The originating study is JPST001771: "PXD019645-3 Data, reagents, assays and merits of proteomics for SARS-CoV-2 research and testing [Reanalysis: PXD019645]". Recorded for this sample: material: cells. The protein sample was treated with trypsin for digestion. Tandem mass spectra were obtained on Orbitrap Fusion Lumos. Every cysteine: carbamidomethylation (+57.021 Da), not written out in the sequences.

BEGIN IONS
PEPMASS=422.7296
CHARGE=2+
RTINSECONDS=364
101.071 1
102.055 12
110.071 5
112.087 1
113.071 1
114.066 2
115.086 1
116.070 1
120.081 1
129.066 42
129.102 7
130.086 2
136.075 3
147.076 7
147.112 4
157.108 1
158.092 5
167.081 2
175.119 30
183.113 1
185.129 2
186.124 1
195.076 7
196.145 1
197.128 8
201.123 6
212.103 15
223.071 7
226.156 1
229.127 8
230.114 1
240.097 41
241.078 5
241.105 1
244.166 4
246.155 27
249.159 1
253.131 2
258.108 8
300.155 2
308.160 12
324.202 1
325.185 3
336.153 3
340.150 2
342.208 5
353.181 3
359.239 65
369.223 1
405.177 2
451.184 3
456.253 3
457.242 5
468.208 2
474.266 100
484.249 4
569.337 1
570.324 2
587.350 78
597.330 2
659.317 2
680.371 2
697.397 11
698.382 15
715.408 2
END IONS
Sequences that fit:
#1 EQIDLAR | confident
Modifications: none | Elemental formula: C35H61N11O13 | Calculated mass: 843.4450 Da | Precursor error: -0.5 ppm | Cleavages seen: 6 of 6 | Measured neutral mass: 843.445 Da | Order taken from the database: none
Fragment annotation:
mz,ion
474.27,y4+
587.35,y5+
359.24,y3+
240.10,b2-H2O+
175.12,y1+
246.16,y2+
698.38,y6-NH3+
102.06,a1+
697.40,y6-H2O+
258.11,b2+
229.13,y2-NH3+
158.09,y1-NH3+
241.08,b2-NH3+
457.24,y4-NH3+
456.25,y4-H2O+
353.18,b3-H2O+
715.41,y6+
570.32,y5-NH3+
300.16,DLA internal
468.21,b4-H2O+
185.13,LA internal
230.11,a2+
569.34,y5-H2O+
112.09,Imm-R-NH3
101.07,Imm-Q
157.11,y1-H2O+